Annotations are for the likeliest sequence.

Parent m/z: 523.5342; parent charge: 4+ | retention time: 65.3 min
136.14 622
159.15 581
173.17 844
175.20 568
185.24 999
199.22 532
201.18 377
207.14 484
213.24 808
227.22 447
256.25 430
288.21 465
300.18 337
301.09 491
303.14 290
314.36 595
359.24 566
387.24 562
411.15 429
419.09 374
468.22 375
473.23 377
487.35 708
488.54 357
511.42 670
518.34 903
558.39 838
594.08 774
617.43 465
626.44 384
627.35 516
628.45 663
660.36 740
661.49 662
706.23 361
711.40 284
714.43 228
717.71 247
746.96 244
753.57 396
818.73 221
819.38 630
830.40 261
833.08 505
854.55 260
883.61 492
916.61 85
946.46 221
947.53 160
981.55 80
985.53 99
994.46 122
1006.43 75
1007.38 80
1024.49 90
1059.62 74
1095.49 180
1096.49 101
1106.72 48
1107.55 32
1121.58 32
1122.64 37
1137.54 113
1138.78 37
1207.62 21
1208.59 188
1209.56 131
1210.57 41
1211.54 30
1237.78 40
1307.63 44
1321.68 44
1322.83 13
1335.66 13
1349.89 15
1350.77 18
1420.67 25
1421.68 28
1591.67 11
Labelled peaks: y1 +R (175.20) | y2 +I (288.21) | y3 +A (359.24) | y4 +Q (487.35) | y5 +A (558.39) | y9 (985.53) | y10 +H (1122.64) | y11 +D (1237.78) | y12 +L (1350.77) | y13 +A (1421.68) | y14++ +A (746.96) | y16++ +GD (833.08) | y17++ +T (883.61) | y18+++ +I (627.35) | y19+++ +V (660.36) | b2 +IV (213.24) | b9 (854.55) | b11 +DH (1106.72) | b14 +DQA (1420.67) | a2 (185.24) | a13 (1321.68) | b11 isotope (1107.55)
Peptide candidates:
#1 IVITGDAALDHDQALAQAIR [0.99]
Mods: none | Formula: C90H151N27O30 | Error: -2.1 ppm | Bonds covered: 16 of 19 | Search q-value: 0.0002 | Neutral mass: 2090.108 Da

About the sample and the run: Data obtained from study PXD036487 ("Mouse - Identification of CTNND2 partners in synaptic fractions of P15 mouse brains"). The origin of the sample is Mus musculus. Brain subcellular fractionation gave CHAPS-solubilised synaptic membranes; co-IP used anti-CTNND2 or IgG cross-linked to protein G magnetic beads; on-bead trypsin/LysC digestion; C18 StageTip desalting; LC-MS/MS on an Orbitrap Fusion. Sample details: strain: Swiss; material: brain synaptic membrane fraction; time: postnatal day 15. The peptides result from digestion with trypsin. Fragmentation: HCD; instrument: Orbitrap Fusion. The fragment scans are low resolution (about ±0.5 m/z).